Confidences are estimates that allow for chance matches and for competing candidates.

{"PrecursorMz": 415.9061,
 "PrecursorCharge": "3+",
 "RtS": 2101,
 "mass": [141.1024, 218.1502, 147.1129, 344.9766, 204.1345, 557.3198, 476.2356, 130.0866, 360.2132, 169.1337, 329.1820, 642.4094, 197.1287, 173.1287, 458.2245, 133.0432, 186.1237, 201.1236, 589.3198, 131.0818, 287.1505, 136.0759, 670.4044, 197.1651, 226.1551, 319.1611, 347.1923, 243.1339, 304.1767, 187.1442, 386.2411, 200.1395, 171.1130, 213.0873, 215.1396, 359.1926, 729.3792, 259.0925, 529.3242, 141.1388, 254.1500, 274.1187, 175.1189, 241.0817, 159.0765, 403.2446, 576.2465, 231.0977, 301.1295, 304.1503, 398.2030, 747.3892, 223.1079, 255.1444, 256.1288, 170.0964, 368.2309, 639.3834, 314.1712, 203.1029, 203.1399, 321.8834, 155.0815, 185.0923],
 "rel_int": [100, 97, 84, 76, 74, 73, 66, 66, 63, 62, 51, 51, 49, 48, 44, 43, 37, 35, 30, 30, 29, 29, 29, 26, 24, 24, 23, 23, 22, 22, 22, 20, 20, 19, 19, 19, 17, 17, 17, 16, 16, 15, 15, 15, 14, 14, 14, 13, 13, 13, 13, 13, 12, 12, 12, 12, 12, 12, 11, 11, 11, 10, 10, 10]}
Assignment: (+57.02)-KSLLGTLEEAK (confidence 80%); else K(+57.02)SLLGTLEEAK (confidence 10%)
The doubt is over which residue is modified.
Protein match: Clusterin (CLU, Q29482) | Location: 67-77 | Measured neutral mass: 1244.696 Da
Marked peaks (first sequence): 218.15 y2; 147.11 y1; 476.24 y4; 130.09 y1-NH3; 329.18 y3-H2O; 458.22 y4-H2O; 186.12 b1; 201.12 y2-NH3; 589.32 y5; 347.19 y3; 386.24 b3; 200.14 y2-H2O; 729.38 y7-H2O; 747.39 y7; 255.14 b2-H2O; 256.13 b2-NH3; 368.23 b3-H2O; 639.38 b6-H2O

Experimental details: Biological source: Equus caballus. Experimental condition: material: synovial fluid; health: osteochondrosis; extract: ProteoMiner low-abundance protein enrichment, on-bead tryptic digest. Enzyme: trypsin. Measured on Q Exactive.